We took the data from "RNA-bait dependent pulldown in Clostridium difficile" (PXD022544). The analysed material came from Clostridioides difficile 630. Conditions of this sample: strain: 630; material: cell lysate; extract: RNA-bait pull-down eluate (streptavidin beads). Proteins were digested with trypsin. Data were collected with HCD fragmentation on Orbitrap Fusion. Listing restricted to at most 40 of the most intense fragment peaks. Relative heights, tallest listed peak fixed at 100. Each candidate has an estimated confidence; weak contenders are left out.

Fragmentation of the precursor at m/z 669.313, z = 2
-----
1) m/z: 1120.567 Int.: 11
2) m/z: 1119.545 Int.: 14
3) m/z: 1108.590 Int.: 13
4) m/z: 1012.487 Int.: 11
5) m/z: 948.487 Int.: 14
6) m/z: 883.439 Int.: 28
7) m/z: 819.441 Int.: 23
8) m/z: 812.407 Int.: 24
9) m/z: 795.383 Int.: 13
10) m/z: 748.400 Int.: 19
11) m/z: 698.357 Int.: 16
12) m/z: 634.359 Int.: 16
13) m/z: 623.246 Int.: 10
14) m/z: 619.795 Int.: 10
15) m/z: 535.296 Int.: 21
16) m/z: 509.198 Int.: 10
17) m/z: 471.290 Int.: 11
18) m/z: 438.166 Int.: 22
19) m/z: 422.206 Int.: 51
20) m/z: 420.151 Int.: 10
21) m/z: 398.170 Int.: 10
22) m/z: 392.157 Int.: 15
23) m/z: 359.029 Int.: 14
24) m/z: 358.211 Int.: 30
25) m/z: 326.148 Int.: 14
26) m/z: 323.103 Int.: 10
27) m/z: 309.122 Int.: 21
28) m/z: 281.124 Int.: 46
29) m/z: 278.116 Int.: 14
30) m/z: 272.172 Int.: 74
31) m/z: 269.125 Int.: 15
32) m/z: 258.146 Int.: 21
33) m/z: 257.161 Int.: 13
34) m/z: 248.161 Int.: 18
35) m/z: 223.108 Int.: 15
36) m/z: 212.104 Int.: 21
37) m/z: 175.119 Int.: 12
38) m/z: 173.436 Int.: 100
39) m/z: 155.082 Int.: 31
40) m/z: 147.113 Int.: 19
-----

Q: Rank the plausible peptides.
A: {"GPGNEANYIM[Oxidation]QK": 0.99}

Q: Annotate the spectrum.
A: y1 147.113; b2 155.082; b3 212.104; y2-18 257.161; y2-17 258.146; internal-PGN 269.125; b4-17 309.122; b4 326.148; y3-64 358.211; internal-PGNE 398.170; y3 422.206; b5-17 438.166; b6-17 509.198; y4 535.296; b7-17 623.246; y5-64 634.359; y5 698.357; y6-64 748.400; y6-17 795.383; y6 812.407; y7-64 819.441; y7 883.439; y8-64 948.487; y8 1012.487; y10-64 1119.545

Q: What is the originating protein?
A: Formate dehydrogenase-H (Selenocysteine) (fdhF, Q180G2), residues 110 to 121.